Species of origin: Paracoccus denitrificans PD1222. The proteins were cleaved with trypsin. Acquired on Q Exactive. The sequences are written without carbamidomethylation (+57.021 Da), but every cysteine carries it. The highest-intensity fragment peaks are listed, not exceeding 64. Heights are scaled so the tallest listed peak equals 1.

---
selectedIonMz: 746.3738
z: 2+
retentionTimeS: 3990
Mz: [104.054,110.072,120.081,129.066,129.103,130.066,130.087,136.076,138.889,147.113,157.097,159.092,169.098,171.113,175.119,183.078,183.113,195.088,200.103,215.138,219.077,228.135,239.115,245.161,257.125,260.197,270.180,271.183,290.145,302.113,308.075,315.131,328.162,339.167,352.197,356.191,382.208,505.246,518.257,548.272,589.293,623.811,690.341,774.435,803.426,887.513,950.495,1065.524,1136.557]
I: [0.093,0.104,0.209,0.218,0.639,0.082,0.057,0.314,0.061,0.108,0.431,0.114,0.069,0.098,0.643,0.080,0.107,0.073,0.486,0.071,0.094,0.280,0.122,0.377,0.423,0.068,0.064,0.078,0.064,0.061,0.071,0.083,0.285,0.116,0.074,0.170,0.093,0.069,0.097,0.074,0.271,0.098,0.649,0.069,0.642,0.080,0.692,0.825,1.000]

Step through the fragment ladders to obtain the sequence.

Precursor: m/z 746.3738; charge: 2+; neutral mass: 1490.733 Da.

The y series goes from the C-terminus, and its starting value is water plus a proton (19.018):
y1 175.119: +156.101 = R
y2 290.145: +115.026 = D
y4 518.257: +228.112 = a gap that could be D + L/I, or E + V, or M + P
y5 589.293: +71.036 = A
y6 690.341: +101.048 = T
y7 803.426: +113.085 = L/I
y8 950.495: +147.069 = F
y9 1065.524: +115.029 = D
y10 1136.557: +71.033 = A
Intact peptide (MH+) less the final y ion: 355.18 = a gap that this step does not resolve

Starting from a proton (1.007), the b series reads from the N-terminus:
b ion 157.097: +156.090 = a gap that could be R, or G + V
b ion 228.135: +71.038 = A
b ion 356.191: +128.056 = Q

What the steps support is [gap 156.090]AQADFLTA[gap 228.112]DR; they leave the rest open. L is written for L/I.

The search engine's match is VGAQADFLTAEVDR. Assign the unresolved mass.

VG accounts for the 156.090 gap (calc. 156.090).
EV accounts for the 228.112 gap (calc. 228.111).
Peptide mass: 1490.737 Da (calculated).

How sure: confident
Matched peaks: 120.08 = immonium F; 129.07 = internal-GA; 129.10 = a_2; 157.10 = b_2; 175.12 = y_1; 200.10 = internal-AQ; 215.14 = internal-LT; 228.14 = b_3; 257.13 = internal-GAQ; 290.15 = y_2; 315.13 = internal-QAD; 328.16 = internal-GAQA; 339.17 = b_4-NH3; 356.19 = b_4; 518.26 = y_4; 589.29 = y_5; 623.81 = y_11-H2O^2; 690.34 = y_6; 803.43 = y_7; 950.50 = y_8; 1065.52 = y_9; 1136.56 = y_10